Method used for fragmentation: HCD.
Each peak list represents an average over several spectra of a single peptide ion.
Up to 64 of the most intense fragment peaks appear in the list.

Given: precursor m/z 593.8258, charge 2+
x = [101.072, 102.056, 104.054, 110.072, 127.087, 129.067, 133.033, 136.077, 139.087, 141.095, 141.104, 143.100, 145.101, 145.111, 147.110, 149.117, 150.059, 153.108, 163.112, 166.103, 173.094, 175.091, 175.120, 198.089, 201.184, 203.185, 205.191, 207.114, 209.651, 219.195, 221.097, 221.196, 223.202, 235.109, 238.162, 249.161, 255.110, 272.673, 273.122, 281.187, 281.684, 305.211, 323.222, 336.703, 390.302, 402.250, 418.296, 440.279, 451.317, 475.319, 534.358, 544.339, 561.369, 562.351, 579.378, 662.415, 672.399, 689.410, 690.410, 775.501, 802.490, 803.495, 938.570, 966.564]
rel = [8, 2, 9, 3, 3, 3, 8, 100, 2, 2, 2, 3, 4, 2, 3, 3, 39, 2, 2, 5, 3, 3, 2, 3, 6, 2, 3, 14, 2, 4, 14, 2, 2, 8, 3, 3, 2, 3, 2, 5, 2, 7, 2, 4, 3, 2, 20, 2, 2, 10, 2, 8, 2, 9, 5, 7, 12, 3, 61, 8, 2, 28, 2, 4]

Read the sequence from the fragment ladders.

The precursor has m/z 593.8258 and charge 2+, which gives a neutral mass of 1185.637 Da.

Reading from the N-terminal end, the b series starts at a proton (1.007):
b1 418.296: +417.289 = L/I with the terminal +304.21
b2 475.319: +57.023 = G
b3 562.351: +87.032 = S
b4 690.410: +128.059 = Q
b5 803.495: +113.085 = L/I
b6 966.564: +163.069 = Y
What remains between the final b ion and the whole peptide (MH+, less water)? 202.07 = a mass that would fit A + M, or C + V, or D + S

These steps get as far as (itraq8)-LGSQLY{202.07}, leaving the gaps open. L = Leu or Ile.

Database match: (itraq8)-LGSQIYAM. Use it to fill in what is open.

AM weighs 202.078, for the gap of 202.07.
Peptide mass: 1185.637 Da (calculated).

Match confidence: 99%
Labelled peaks: {"Imm-Y": 136.077, "b4+": 690.410, "y1+": 150.059, "b5+": 803.495, "b1+": 418.296, "y2+": 221.097, "int YA-CO": 207.114, "b4-H2O+": 672.399, "b2+": 475.319, "b3+": 562.351, "Imm-M": 104.054, "Imm-Q": 101.072, "int YA": 235.109, "b3-H2O+": 544.339, "a5+": 775.501, "tag ion": 305.211, "a4+": 662.415, "b6+": 966.564, "a1+": 390.302, "int GSQ-H2O": 255.110, "int GSQ": 273.122, "a6+": 938.570, "a3+": 534.358}